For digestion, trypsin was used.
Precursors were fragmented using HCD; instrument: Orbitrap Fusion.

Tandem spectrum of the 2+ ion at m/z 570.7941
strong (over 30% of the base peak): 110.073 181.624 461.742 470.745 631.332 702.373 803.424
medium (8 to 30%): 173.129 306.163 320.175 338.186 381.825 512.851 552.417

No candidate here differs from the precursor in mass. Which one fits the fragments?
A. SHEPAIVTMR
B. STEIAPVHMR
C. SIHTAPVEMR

C

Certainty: very strong
Annotation:
110.073  imm H
173.129  a2
306.163  y2
320.175  b3-H2O
338.186  b3
461.742  y8-H2O 2+
470.745  y8 2+
631.332  y5
702.373  y6
803.424  y7